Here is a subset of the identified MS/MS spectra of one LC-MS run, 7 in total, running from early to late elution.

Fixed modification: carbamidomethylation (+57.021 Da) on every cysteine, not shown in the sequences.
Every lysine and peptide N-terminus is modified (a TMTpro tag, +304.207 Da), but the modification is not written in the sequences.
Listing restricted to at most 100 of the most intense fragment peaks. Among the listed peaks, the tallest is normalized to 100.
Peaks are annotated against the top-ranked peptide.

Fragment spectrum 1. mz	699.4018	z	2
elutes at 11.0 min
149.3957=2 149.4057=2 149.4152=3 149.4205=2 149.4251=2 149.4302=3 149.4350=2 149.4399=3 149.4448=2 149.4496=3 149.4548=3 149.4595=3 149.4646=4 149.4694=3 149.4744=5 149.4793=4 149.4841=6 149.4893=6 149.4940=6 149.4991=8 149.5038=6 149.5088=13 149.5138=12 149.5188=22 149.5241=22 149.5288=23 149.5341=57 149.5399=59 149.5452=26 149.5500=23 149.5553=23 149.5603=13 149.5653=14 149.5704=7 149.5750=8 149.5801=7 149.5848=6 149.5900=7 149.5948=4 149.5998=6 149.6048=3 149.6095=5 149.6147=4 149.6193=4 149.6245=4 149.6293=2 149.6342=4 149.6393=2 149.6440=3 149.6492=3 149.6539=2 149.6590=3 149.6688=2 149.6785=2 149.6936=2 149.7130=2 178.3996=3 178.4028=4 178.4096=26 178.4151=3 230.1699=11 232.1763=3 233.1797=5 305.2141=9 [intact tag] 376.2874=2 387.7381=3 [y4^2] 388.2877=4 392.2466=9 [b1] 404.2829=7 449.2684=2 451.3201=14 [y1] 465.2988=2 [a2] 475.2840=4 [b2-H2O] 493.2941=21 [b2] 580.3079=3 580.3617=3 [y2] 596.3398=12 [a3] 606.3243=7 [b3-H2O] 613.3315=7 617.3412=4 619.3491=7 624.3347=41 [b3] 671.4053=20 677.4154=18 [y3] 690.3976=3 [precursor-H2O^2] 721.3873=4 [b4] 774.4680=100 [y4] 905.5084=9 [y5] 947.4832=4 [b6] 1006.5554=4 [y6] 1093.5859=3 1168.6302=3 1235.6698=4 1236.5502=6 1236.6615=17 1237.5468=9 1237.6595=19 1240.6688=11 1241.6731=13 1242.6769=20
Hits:
1. STMPPEK [0.99]
Mods: only the fixed ones | Taxon: Homo sapiens

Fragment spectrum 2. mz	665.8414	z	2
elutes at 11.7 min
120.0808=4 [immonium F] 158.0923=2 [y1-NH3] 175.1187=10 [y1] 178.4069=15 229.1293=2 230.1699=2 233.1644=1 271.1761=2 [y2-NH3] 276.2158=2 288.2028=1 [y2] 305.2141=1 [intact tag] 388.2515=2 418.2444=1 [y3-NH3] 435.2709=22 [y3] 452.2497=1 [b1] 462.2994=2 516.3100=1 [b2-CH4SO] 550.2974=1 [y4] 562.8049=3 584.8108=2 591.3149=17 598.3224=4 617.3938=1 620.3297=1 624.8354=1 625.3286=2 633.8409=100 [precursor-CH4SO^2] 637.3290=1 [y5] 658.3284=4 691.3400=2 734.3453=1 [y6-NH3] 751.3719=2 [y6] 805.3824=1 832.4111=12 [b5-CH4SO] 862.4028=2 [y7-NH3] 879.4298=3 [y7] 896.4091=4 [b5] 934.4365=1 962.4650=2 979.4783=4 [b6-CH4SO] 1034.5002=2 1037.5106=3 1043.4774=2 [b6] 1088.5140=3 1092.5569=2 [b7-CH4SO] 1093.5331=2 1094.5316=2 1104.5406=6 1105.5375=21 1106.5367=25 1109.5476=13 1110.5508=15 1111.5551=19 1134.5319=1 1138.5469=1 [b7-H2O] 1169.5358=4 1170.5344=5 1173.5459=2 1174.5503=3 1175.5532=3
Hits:
1. M(+15.99)QNSDFLR [0.99]
Mods: oxidation on M1 | Taxon: Homo sapiens

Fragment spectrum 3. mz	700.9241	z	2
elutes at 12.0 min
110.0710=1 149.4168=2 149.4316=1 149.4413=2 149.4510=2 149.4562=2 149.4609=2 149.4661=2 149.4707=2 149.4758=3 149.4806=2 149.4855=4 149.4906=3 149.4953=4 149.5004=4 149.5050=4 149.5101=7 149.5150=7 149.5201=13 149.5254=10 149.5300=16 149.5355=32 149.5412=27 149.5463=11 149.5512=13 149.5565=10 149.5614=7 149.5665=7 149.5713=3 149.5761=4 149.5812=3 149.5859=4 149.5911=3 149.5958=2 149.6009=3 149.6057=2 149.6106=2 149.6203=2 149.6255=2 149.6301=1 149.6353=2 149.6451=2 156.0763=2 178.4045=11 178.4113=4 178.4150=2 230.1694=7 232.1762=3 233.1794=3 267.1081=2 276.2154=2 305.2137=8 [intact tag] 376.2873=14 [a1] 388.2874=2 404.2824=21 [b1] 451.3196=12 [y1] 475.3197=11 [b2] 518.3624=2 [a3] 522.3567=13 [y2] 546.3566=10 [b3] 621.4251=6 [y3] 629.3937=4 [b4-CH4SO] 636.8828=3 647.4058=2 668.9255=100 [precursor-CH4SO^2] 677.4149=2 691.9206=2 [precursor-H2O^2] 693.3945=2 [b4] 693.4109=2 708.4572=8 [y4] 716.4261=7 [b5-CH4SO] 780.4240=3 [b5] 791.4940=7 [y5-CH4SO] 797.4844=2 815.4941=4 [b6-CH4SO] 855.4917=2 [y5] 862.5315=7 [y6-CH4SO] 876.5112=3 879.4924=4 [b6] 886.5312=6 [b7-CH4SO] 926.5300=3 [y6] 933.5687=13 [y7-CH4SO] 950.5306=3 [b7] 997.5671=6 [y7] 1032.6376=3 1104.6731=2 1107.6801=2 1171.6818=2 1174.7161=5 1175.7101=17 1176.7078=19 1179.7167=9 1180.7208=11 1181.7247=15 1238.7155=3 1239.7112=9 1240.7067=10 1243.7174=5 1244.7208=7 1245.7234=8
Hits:
1. VAAM(+15.99)SVAK [0.99]
Mods: oxidation on M4

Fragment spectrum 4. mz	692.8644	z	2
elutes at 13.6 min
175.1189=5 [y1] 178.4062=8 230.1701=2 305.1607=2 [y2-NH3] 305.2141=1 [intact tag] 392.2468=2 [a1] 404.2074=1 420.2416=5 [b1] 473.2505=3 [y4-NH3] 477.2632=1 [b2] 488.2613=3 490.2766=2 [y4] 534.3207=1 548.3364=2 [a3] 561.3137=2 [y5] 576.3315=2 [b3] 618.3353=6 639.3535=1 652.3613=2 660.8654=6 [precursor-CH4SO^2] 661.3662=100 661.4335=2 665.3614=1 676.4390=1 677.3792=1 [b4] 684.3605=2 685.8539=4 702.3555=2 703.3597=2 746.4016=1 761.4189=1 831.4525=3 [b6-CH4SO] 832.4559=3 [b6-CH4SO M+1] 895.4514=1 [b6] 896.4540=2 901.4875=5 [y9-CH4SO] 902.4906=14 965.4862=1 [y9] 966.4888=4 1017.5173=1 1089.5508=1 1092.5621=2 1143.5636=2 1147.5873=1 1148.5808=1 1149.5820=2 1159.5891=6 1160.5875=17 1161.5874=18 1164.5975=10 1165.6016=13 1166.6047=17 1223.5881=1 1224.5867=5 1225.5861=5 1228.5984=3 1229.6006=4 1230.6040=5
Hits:
1. DGVTM(+15.99)APAFR [0.90]
Mods: oxidation on M5 | Taxon: Homo sapiens

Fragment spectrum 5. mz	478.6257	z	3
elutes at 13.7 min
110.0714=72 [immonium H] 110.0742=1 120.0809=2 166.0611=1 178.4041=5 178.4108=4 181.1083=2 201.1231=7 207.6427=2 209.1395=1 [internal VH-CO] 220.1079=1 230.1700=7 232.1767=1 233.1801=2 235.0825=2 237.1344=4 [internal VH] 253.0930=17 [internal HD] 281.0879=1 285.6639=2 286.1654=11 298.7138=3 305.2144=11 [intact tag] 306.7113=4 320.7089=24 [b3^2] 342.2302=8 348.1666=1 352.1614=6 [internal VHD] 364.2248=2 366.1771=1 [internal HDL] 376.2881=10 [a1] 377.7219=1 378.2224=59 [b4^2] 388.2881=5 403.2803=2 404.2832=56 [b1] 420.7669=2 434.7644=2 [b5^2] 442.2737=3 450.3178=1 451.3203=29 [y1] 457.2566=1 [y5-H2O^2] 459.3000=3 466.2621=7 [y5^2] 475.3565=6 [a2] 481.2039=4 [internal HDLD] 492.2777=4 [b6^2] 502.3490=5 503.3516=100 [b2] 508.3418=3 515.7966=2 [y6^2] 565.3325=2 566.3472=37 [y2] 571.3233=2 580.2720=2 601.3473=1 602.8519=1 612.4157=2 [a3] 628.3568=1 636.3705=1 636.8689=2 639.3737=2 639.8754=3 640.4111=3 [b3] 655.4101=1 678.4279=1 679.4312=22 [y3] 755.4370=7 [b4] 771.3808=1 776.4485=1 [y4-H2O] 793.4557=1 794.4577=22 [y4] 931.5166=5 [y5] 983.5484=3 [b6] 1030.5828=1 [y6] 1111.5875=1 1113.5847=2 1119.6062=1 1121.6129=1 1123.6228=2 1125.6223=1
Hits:
1. VVHDLDK [0.99]
Mods: only the fixed ones | Taxon: Homo sapiens

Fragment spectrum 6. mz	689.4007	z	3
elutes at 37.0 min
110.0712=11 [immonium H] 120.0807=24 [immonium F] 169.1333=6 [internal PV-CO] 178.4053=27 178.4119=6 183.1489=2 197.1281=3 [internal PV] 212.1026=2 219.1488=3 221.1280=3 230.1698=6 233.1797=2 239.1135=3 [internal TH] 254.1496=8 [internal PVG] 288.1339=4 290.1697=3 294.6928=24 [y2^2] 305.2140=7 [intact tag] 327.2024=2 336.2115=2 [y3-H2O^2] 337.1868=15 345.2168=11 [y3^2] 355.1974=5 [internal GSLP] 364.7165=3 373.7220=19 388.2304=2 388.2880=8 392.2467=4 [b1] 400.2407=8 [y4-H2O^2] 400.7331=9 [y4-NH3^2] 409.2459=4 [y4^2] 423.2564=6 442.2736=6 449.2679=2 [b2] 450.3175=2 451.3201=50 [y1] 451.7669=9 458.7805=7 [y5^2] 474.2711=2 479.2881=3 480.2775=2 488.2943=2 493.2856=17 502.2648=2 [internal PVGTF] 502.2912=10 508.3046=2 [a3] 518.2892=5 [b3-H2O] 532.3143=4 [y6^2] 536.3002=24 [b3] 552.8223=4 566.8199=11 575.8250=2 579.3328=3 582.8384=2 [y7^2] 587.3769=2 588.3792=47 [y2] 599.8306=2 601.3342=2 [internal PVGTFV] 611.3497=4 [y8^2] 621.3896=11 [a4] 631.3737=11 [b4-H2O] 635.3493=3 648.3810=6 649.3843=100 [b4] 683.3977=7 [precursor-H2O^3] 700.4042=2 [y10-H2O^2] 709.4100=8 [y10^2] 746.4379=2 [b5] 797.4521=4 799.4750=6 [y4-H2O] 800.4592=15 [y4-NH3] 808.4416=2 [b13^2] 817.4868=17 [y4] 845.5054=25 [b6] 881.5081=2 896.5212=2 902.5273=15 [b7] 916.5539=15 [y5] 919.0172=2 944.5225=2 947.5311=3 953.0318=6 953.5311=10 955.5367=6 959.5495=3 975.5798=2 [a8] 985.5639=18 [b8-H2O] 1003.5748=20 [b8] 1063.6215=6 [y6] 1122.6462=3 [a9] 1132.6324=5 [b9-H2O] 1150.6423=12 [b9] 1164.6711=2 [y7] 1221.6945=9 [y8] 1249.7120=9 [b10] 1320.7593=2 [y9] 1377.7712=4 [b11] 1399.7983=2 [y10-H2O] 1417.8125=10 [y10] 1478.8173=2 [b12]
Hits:
1. SGSLPVGTFVQTHK [0.99]
Mods: only the fixed ones | Taxon: Homo sapiens

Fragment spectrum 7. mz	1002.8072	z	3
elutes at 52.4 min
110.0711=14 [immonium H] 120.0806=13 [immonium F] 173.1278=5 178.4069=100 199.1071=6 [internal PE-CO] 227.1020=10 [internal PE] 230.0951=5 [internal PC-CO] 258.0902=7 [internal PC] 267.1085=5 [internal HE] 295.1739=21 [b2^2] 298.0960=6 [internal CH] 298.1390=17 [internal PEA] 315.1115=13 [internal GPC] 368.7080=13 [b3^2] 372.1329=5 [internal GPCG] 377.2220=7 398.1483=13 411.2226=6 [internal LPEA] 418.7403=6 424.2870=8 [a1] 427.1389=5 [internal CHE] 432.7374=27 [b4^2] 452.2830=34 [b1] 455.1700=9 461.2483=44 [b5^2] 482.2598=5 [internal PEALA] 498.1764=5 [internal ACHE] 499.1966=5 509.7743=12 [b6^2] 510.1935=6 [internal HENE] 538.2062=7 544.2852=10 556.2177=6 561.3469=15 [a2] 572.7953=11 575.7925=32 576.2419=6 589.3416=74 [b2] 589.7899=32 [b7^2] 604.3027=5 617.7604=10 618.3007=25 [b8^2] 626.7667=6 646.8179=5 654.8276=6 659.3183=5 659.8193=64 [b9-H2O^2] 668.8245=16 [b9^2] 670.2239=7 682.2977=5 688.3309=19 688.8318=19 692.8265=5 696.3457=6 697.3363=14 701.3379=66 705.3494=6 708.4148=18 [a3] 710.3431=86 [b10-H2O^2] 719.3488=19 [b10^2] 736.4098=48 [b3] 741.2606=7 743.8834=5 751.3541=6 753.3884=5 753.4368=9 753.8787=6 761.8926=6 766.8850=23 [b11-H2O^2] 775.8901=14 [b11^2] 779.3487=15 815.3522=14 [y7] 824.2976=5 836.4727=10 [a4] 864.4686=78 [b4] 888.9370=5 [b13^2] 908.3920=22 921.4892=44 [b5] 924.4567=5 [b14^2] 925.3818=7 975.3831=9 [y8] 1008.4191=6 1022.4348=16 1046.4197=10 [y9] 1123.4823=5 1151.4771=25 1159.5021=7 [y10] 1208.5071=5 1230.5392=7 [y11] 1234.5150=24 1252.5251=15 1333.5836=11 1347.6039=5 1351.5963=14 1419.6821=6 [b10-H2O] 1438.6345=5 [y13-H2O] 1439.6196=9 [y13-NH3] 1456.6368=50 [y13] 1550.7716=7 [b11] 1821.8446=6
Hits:
1. FHFQGPCGTTLPEALACHENETVS [0.99]
Mods: only the fixed ones | Taxon: Homo sapiens

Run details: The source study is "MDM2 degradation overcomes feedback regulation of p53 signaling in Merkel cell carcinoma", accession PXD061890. The sample material stems from Homo sapiens. Peptides were generated by digestion with trypsin. Fragmentation was carried out by HCD, with Orbitrap Fusion Lumos as the instrument.